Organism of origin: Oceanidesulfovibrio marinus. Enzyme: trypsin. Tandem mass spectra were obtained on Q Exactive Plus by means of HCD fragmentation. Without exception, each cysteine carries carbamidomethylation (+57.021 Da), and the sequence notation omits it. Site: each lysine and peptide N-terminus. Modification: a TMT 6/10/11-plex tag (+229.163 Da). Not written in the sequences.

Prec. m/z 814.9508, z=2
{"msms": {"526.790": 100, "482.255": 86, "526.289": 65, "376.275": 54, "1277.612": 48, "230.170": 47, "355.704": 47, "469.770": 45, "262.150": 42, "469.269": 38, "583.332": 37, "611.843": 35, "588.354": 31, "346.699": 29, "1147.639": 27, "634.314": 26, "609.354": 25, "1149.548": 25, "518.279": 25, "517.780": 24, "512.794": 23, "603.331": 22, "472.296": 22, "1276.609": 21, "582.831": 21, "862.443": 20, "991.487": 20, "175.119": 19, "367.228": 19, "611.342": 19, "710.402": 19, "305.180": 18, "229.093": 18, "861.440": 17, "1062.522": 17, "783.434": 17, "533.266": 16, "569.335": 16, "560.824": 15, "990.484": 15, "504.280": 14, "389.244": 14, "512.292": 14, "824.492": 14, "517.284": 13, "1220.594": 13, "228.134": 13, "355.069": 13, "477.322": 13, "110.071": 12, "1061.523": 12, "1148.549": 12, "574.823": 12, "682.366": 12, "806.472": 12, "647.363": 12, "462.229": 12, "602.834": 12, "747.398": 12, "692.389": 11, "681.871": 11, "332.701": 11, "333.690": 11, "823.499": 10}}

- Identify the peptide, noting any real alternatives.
  HDPLMAFPDK
Posterior probability: 0.99
Alternatives: none close

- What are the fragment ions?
  y1 = 376.275 | y3 = 588.354 | y8 = 1147.639 | b1 = 367.228 | b2 = 482.255 | b4 = 692.389 | y7-NH3++ = 517.284 | immonium H = 110.071 | whole tag = 230.170